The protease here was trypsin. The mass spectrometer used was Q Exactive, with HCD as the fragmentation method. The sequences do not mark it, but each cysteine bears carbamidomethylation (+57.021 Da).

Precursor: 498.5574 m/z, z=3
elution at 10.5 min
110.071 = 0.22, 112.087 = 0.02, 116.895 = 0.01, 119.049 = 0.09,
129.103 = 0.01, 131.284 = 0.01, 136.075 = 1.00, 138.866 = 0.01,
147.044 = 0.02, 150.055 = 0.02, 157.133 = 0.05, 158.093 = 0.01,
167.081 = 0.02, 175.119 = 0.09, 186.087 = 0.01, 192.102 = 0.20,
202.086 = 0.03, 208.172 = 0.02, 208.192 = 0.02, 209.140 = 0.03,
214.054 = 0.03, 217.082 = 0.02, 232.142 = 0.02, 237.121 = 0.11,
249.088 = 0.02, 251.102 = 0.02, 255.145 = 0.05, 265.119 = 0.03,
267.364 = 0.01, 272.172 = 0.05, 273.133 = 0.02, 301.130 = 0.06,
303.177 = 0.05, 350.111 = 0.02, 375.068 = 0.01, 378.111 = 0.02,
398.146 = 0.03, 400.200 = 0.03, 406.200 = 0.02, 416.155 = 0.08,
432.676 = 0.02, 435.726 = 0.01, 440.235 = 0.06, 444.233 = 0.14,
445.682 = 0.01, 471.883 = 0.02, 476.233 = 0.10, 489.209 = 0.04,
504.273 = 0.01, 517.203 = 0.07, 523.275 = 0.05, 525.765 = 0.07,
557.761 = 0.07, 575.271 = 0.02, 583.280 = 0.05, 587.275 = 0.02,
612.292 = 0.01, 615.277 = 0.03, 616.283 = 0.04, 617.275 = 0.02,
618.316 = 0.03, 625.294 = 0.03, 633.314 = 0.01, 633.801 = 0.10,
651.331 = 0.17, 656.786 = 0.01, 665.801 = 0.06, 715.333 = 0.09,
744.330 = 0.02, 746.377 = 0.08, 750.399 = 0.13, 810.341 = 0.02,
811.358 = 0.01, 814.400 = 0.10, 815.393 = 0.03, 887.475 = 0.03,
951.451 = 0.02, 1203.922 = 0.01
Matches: {"YTDYHVQM[+15.9949]HQR": "very strong"}
Molecular formula: C64H92N20O20S
Calculated mass: 1492.6517 Da
Cleavages seen: 10 of 10
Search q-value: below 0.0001
Order taken from the database: none
Labelled peaks:
110.07  imm H
112.09  imm R-NH3
136.08  imm Y
158.09  y1-NH3
175.12  y1
217.08  internal TD
237.12  a2
265.12  b2
273.13  internal YH-CO
301.13  internal YH
303.18  y2
400.20  internal YHV
416.16  internal DYH
440.24  y3
444.23  y7-CH4SO^2
445.68  b7-NH3^2
476.23  y7^2
517.20  internal TDYH
523.28  y4-CH4SO
525.77  y8-CH4SO^2
557.76  y8^2
583.28  y9-CH4SO^2
587.28  y4
615.28  y9^2
633.80  y10-CH4SO^2
651.33  y5-CH4SO
656.79  y10-H2O^2
665.80  y10^2
715.33  y5
750.40  y6-CH4SO
814.40  y6
951.45  y7